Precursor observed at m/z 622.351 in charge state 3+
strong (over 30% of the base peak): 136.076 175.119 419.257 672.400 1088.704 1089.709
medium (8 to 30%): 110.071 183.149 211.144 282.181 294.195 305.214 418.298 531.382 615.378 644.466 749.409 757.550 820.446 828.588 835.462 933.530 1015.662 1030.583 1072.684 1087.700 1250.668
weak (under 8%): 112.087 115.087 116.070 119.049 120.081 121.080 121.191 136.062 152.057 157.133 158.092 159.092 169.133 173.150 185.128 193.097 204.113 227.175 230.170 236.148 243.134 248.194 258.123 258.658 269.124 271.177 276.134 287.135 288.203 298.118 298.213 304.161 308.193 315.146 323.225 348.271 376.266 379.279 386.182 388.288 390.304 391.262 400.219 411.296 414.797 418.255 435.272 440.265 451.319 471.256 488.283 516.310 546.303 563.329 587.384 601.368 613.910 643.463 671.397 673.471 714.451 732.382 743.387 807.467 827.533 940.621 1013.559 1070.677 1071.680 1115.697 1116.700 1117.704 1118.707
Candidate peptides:
#1 (tmtpro)-NPVGYPLAWQFLR [secure]
Calculated mass: 1864.0320 Da | Backbone bonds with an ion: 12 of 12 | Species: Homo sapiens | Precursor neutral mass: 1864.031 Da | Stretches of unproven order: none
Fragment ions:
y_1 175.119
y_2 288.203
y_3 435.272
y_4 563.329
y_5 749.409
y_6 820.446
y_7 933.530
y_8 1030.583
y_10 1250.668
b_1 419.257
b_2 516.310
b_3 615.378
b_4 672.400
b_5 835.462
y_1-NH3 158.092
y_2-NH3 271.177
y_4-NH3 546.303
y_5-NH3 732.382
y_8-NH3 1013.559
a_1 391.262
a_3 587.384
a_5 807.467
internal-LA-CO 157.133
internal-PL-CO 183.149
internal-LA 185.128
internal-PL 211.144
internal-AW 258.123
internal-QF 276.134
internal-PLA 282.181
internal-WQ 315.146
internal-AWQ 386.182
internal-PLAWQF 743.387
immonium R-NH3 112.087
immonium F 120.081
immonium Y 136.076
immonium W 159.092
tag ion 305.214
Apparently also in the isolation window: (tmtpro)-LLILALER/2 at m/z 622.92, with y_2 304.161, y_4 488.283, b_2 531.382, y_5 601.368, b_3 644.466, y_6 714.451, b_4 757.550, y_7 827.533, b_5 828.588

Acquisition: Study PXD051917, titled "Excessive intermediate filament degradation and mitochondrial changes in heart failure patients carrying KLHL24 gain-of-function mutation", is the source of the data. Species sampled: Homo sapiens. Proteolysis: trypsin. Run on Orbitrap Exploris 480, fragmented with HCD.